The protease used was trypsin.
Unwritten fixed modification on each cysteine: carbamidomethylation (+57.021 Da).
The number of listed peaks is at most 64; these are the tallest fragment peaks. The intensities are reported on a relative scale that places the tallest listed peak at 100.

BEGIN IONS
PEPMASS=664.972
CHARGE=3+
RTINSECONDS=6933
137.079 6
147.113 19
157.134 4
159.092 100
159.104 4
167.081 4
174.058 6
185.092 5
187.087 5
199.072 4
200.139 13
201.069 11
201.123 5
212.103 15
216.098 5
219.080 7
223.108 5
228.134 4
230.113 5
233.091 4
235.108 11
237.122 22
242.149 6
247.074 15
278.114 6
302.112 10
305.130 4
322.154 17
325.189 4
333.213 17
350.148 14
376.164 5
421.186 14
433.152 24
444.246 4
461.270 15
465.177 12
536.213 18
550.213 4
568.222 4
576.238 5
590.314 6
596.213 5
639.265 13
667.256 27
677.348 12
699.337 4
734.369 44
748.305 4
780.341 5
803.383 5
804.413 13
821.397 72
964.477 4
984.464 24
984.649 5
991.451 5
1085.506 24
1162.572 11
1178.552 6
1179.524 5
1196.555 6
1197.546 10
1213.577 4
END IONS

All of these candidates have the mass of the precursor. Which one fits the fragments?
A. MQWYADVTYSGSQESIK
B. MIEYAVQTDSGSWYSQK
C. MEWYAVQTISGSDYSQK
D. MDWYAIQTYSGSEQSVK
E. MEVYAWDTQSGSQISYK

D, namely MDWYAIQTYSGSEQSVK. Matched b and y ions stand at 1 for A, 1 for B, 5 for C, 16 for D and 3 for E.

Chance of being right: 99%
Fragment matches: 159.092 (immonium W), 821.397 (y(8)+), 734.369 (y(7)+), 667.256 (b(5)+), 1085.506 (y(10)+), 984.464 (y(9)+), 433.152 (b(3)+), 147.113 (y(1)+), 536.213 (internal-DWYA), 322.154 (internal-WY-CO), 333.213 (y(3)+), 247.074 (b(2)+), 461.270 (y(4)+), 212.103 (internal-QT-H2O), 421.186 (internal-WYA), 350.148 (internal-WY), 465.177 (internal-DWY), 677.348 (y(6)+), 235.108 (internal-YA), 302.112 (internal-DW), 219.080 (a(2)+), 1196.555 (y(11)-NH3+), 590.314 (y(5)+), 242.149 (internal-IQ), 780.341 (b(6)+), 803.383 (y(8)-H2O+), 596.213 (b(4)+), 216.098 (internal-QS), 230.113 (internal-QT), 1213.577 (y(11)+), 444.246 (y(4)-NH3+), 568.222 (a(4)+), 699.337 (y(13)++)